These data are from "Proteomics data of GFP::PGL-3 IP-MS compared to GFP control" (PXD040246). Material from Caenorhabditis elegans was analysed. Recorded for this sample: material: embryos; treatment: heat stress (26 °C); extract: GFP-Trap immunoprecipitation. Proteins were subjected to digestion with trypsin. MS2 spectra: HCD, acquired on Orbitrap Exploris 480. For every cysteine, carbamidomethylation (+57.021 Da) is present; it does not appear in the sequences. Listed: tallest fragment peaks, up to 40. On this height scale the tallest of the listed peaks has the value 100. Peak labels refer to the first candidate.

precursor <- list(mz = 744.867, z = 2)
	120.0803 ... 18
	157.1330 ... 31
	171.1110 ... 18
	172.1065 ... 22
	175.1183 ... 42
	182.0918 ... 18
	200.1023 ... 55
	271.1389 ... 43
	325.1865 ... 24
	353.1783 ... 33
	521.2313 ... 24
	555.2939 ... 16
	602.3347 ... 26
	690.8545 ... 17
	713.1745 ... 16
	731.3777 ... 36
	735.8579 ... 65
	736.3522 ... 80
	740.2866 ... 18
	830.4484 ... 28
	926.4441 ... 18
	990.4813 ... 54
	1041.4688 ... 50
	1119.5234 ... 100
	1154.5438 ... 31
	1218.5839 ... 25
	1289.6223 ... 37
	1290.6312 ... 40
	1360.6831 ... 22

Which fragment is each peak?
175.1183: y1 +R
602.3347: y4 +QWL
731.3777: y5 +E
830.4484: y6 +V
990.4813: y7 +C
1119.5234: y8 +E
1218.5839: y9 +V
1289.6223: y10 +A
1360.6831: y11 +A
200.1023: b2 +QA
271.1389: b3 +A
182.0918: b2-H2O
353.1783: b4-NH3
172.1065: a2
735.8579: p-H2O(2+)
736.3522: p-NH3(2+)
171.1110: int(AV)
1290.6312: y10 13C

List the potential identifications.
QAAVECVEQWLR
Confidence: 0.99

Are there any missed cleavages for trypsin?
None.

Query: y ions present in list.
y1, y4, y5, y6, y7, y8, y9, y10 and y11.

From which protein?
Exportin-T (CELE_T16G12.6, Q22529), residues 203 to 214.